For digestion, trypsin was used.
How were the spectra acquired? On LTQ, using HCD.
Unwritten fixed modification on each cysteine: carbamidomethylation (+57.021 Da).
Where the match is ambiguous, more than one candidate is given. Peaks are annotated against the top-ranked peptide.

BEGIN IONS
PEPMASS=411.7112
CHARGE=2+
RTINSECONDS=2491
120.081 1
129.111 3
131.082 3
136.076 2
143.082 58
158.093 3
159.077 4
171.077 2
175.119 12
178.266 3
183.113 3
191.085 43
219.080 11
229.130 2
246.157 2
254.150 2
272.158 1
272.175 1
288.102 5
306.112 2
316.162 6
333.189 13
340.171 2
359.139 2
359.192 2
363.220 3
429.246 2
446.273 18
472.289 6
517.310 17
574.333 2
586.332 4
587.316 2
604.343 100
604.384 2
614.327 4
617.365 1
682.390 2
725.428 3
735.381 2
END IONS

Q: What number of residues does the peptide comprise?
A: The peptide is 8 residues long.

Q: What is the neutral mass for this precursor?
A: 821.408 Da, i.e. (m/z − 1.00728) × 2.

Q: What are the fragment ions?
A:
ion	m/z
y1 +R	175.119
y2 +A	246.157
y3 +S	333.189
y4 +L	446.273
y5 +A	517.310
y6 +S	604.343
y7 +M	735.381
b2 +SM	219.080
b3 +S	306.112
y1-NH3	158.093
y2-NH3	229.130
y3-NH3	316.162
y4-NH3	429.246
y6-H2O	586.332
y6-NH3	587.316
y7-H2O(2+)	359.192
b3-H2O	288.102
b4-H2O	359.139
a2	191.085
int(SA-CO)	131.082
int(SA)	159.077

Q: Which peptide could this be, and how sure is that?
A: SMSALSAR (very strong, 99%)

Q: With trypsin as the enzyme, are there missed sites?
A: No site was missed.

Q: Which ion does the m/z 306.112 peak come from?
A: At m/z 306.112 the ion is b3, which denotes the first 3 residues (SMS), charge 1+.

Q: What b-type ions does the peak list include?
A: b2 and b3.